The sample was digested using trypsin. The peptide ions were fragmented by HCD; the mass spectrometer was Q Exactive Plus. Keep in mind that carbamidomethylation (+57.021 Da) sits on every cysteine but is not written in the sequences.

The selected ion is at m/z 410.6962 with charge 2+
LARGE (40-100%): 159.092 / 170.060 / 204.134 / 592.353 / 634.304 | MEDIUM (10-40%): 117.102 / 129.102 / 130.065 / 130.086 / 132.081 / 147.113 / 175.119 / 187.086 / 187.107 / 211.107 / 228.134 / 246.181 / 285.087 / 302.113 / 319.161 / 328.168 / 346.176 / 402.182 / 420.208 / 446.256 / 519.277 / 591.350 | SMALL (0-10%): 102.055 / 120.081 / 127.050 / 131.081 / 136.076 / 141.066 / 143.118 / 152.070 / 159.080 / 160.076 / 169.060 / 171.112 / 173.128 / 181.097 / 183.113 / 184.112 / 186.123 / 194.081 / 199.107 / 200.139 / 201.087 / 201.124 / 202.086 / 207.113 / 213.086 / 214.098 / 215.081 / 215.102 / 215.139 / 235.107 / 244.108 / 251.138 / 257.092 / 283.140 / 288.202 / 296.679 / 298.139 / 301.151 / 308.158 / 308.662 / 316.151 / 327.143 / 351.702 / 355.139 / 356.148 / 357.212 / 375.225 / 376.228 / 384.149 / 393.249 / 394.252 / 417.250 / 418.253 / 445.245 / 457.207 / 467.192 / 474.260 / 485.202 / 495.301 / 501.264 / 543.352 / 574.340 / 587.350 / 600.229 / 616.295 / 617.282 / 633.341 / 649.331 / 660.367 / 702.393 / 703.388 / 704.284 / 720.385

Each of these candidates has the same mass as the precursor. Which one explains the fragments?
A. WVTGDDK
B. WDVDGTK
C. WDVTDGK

Best fit: C
A count of matched b and y ions gives 2 for A, 5 for B and 7 for C.

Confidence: 0.99
Peak identities: 147.113 = y1, 204.134 = y2, 319.161 = y3, 420.208 = y4, 519.277 = y5, 634.304 = y6, 302.113 = b2, 129.102 = y1-H2O, 130.086 = y1-NH3, 186.123 = y2-H2O, 187.107 = y2-NH3, 301.151 = y3-H2O, 501.264 = y5-H2O, 251.138 = y5-H2O++, 616.295 = y6-H2O, 617.282 = y6-NH3, 402.182 = p-NH3++, 298.139 = int(DVT-H2O), 316.151 = int(DVT), 159.092 = immonium W